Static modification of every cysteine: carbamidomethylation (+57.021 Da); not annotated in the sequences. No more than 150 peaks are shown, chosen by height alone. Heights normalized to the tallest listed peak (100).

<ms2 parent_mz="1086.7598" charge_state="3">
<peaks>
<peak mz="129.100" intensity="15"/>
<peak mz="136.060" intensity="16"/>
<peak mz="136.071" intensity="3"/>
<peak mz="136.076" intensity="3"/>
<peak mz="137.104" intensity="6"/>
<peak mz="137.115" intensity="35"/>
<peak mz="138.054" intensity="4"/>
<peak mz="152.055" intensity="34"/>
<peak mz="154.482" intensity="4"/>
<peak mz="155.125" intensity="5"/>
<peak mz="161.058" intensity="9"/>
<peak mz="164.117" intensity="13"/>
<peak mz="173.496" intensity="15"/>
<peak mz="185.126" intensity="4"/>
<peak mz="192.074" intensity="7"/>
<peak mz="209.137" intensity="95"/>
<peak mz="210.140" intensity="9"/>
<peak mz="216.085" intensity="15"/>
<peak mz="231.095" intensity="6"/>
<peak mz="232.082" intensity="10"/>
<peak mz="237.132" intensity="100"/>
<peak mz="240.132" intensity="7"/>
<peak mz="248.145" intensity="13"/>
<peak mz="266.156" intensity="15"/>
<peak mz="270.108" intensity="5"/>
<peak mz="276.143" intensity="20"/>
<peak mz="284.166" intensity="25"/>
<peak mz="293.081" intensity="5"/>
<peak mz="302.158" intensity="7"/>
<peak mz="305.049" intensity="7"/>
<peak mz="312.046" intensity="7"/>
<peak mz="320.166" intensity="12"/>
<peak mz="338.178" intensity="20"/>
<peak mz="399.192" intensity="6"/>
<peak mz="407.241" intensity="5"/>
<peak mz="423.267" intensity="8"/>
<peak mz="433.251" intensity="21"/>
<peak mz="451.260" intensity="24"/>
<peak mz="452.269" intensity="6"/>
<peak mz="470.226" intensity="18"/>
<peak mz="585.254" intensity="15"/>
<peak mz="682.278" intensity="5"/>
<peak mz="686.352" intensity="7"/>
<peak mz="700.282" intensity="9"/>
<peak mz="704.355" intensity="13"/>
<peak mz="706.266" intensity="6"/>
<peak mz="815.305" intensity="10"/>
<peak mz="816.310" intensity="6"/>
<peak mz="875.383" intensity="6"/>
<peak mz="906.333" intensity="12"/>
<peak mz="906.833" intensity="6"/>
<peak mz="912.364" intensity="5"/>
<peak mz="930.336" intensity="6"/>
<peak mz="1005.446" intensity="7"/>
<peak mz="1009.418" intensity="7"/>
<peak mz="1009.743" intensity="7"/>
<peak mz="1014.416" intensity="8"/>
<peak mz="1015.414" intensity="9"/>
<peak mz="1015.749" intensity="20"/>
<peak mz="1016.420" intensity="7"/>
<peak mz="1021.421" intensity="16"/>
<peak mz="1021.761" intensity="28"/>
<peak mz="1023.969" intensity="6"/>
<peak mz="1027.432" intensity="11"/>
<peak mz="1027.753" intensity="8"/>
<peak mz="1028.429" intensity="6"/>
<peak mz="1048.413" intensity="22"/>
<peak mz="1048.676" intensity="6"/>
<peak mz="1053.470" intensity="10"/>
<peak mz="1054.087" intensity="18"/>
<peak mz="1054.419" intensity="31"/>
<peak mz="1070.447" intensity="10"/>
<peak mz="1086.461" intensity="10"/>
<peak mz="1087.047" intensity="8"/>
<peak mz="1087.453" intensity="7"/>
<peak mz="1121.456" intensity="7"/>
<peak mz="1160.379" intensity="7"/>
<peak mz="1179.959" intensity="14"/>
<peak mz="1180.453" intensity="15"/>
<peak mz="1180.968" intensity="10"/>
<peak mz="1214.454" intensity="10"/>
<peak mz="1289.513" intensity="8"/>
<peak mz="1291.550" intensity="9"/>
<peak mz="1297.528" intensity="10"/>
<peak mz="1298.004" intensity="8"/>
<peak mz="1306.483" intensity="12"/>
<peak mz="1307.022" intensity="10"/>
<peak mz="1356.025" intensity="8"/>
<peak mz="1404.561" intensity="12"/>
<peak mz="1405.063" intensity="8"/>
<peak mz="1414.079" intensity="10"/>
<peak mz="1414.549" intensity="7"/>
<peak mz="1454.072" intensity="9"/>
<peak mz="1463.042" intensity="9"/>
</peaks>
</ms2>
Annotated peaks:
137.115: y1-H2O
155.125: y1
209.137: a2
210.140: a2 13C
237.132: b2
266.156: y2-H2O
284.166: y2
320.166: b3-H2O
338.178: b3
399.192: y3
423.267: a4
433.251: b4-H2O
451.260: b4
452.269: b4 13C
470.226: y4
585.254: y5
682.278: y6-H2O
700.282: y6
704.355: b7-H3PO4
706.266: y12++
815.305: y7
816.310: y7 13C
875.383: b16-H3PO4++
906.333: y16++
906.833: y16++ 13C
930.336: y8
1054.087: p-H3PO4+++
1054.419: p-H3PO4+++ 13C
1160.379: y10
1179.959: y21-H3PO4++
1180.453: y21-H3PO4++ 13C
1180.968: y21-H3PO4++ 13C2
Possible sequences:
1. HVTLPSS[+79.9663]PR[+10.0083]SNT[+79.9663]PMGDK[+8.0142]DDDDDDDADEK[+8.0142] (55%)
2. HVTLPSS[+79.9663]PR[+10.0083]S[+79.9663]NTPMGDK[+8.0142]DDDDDDDADEK[+8.0142] (35%)
The doubt is over which residue is modified.
Organism: Homo sapiens

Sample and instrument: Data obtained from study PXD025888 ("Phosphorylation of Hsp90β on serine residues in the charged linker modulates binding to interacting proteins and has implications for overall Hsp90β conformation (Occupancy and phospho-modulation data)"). The sample was prepared from Homo sapiens. MS instrument: Orbitrap Fusion.